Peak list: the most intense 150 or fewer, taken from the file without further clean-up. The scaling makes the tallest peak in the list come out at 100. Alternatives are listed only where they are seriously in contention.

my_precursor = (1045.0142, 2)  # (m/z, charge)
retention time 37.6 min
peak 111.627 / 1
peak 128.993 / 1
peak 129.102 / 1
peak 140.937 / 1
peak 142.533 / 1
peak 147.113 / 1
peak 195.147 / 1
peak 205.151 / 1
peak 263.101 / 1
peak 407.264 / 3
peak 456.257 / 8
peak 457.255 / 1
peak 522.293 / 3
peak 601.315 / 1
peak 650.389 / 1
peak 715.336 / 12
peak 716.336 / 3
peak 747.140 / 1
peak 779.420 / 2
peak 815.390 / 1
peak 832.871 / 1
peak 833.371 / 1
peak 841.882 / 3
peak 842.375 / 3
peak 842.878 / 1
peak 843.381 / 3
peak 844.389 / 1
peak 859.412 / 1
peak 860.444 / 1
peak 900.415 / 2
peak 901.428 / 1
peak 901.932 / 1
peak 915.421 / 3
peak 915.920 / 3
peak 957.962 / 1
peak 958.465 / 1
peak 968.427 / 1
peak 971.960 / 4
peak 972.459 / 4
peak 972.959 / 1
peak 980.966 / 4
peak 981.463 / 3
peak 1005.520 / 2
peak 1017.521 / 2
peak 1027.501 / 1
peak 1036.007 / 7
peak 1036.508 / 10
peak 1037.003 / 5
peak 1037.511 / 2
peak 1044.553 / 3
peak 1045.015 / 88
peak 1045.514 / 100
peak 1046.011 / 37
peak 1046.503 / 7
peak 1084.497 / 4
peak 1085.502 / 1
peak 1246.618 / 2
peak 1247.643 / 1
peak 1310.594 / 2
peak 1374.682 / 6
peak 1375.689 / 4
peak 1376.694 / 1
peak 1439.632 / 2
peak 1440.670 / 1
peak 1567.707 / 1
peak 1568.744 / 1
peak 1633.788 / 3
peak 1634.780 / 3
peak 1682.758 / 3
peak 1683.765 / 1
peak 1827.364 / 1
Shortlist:
1) RLADSGDGAGPSPEEKDFLK	almost certain, 99%
Modifications: none
Molecular formula: C89H141N25O33
Calculated mass: 2088.0124 Da
Precursor error: +0.7 ppm
From protein: G-patch domain and KOW motifs-containing protein (GPKOW, Q92917)
Residues: 31-50
Protein's organism: Homo sapiens
Interpreted peaks:
129.102  y1-H2O
147.113  y1
263.101  int. DF
407.264  y3
456.257  b4
457.255  b4 M+1
522.293  y4
650.389  y5
715.336  b7
716.336  b7 M+1
779.420  y6
832.871  b17-H2O++
833.371  b17-H2O++ M+1
841.882  b17++
900.415  b10
915.421  b18++
915.920  b18++ M+1
957.962  y19-H2O++
958.465  y19-H2O++ M+1
971.960  b19++
972.459  b19++ M+1
972.959  b19++ M+2
1005.520  y8
1036.007  precursor-H2O++
1036.508  precursor-H2O++ M+1
1037.003  precursor-H2O++ M+2
1037.511  precursor-H2O++ M+3
1045.015  precursor++
1045.514  precursor++ M+1
1046.011  precursor++ M+2
1084.497  b12
1085.502  b12 M+1
1246.618  y11
1310.594  b14
1374.682  y13
1375.689  y13 M+1
1376.694  y13 M+2
1439.632  b15
1567.707  b16
1633.788  y16
1634.780  y16 M+1
1682.758  b17
1683.765  b17 M+1

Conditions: The sample was taken from Homo sapiens. Protease used: trypsin. Frag. method: HCD.